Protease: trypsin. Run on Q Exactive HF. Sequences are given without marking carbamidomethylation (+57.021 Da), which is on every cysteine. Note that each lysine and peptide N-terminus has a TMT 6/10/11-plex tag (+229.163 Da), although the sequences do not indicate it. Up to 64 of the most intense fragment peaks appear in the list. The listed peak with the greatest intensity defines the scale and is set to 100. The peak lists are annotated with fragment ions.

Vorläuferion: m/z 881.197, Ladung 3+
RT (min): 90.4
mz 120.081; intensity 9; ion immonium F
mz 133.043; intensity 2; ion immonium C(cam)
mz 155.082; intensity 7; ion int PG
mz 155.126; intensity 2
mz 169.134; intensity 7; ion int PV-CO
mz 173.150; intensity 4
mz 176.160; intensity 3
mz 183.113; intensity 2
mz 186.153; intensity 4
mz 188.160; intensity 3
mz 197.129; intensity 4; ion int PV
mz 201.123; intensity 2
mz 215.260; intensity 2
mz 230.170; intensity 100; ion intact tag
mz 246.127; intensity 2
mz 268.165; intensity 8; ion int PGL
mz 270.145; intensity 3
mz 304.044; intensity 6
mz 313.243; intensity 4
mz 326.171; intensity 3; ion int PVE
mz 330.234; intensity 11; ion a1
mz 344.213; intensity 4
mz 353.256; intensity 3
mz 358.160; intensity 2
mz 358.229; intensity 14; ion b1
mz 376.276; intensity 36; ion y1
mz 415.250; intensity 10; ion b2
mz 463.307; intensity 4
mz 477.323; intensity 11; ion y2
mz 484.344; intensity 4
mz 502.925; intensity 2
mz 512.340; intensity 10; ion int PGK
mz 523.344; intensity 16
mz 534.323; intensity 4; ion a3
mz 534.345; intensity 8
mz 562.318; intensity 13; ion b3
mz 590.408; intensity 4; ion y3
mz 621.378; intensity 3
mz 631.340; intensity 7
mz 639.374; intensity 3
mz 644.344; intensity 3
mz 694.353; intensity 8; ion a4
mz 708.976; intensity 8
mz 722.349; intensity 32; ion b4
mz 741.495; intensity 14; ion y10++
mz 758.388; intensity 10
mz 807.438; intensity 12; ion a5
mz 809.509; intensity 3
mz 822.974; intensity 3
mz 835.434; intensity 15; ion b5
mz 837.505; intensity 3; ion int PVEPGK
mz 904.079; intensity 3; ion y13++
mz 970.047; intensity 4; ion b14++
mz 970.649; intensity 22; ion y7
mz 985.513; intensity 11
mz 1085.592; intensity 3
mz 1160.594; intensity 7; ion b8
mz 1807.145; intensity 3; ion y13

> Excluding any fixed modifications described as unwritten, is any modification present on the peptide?
No, nothing to report.

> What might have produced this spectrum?
QGFCIPVEPGKPGLLLTK
Assignment confidence: very high

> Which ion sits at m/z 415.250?
Peak m/z 415.250 -> b2: the first 2 residues (QG), charge 1+.

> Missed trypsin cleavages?
It has none.

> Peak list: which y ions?
y1, y2, y3, y7, y10 and y13.